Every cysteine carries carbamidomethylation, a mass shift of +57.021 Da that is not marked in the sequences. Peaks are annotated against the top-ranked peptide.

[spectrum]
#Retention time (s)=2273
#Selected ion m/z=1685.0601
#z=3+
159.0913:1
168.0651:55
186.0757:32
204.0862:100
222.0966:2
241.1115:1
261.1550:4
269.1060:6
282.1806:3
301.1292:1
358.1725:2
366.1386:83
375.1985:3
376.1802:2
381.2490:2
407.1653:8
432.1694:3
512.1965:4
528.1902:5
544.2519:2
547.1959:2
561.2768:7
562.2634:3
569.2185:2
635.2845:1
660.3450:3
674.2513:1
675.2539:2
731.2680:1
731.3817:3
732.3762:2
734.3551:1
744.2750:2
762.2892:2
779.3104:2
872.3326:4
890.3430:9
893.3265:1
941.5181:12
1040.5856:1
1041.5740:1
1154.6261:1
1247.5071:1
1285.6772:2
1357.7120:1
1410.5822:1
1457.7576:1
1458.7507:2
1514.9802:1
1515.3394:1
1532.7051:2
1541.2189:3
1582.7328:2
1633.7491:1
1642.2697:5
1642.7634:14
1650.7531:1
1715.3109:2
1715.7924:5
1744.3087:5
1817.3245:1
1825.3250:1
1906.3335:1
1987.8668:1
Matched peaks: -
Ranked matches: no reliable match
Precursor neutral mass: 5052.158 Da

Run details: The digest was prepared with trypsin. Fragmented using HCD.